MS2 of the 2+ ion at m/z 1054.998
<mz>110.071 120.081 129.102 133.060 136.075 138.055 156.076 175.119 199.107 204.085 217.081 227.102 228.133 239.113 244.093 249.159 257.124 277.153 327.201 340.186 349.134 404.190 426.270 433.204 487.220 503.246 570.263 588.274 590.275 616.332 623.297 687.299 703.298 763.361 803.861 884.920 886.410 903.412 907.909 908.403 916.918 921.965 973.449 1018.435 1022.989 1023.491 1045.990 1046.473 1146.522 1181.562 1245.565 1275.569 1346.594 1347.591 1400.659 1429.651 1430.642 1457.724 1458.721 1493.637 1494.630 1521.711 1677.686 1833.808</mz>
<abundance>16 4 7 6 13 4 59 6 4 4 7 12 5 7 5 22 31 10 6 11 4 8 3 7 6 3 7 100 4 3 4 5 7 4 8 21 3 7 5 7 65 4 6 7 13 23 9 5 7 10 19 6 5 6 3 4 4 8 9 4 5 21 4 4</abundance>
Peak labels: y1 +H 156.076; y2 +T 257.124; y3 +F 404.190; y5 +PS 588.274; y6 +D 703.298; y8 +SL 903.412; y9 +D 1018.435; y10 +K 1146.522; y11 +E 1275.569; y12 +A 1346.594; y13 +M[+15.9949] 1493.637; y14(2+) +L 803.861; y16(2+) +PE 916.918; y17(2+) +L 973.449; b2 +YL 277.153; b4 +PE 503.246; b5 +L 616.332; b6 +M[+15.9949] 763.361; b13 1521.711; y2-H2O 239.113; y5-H2O 570.263; y13-CH4SO 1429.651; y16-CH4SO(2+) 884.920; y16-H2O(2+) 907.909; y16-NH3(2+) 908.403; a2 249.159; precursor-CH4SO(2+) 1022.989; precursor-H2O(2+) 1045.990; precursor-NH3(2+) 1046.473; int PE-CO 199.107; int PE 227.102; int LPE 340.186; int PSFT 433.204; int PELM[+15.9949] 487.220; int PELM[+15.9949]AE 687.299; imm. H 110.071; imm. F 120.081; imm. Y 136.075; precursor-CH4SO(2+) M+1 1023.491; y12 M+1 1347.591; y13-CH4SO M+1 1430.642; y13 M+1 1494.630
First choice: YLPELM[+15.9949]AEKDSLDPSFTH - 0.99
Molecular formula: C94H141N21O32S | Bonds covered: 14 of 17 | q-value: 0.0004 | Precursor neutral mass: 2107.981 Da | Peptide ends: one end was not made by the enzyme

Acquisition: Source species: Homo sapiens. Sample details: material: cells; treatment: bait: FLAG-S-USP46; extract: tandem affinity purification (anti-FLAG then S-protein). Protease: trypsin. Fragmentation: HCD; instrument: Q Exactive.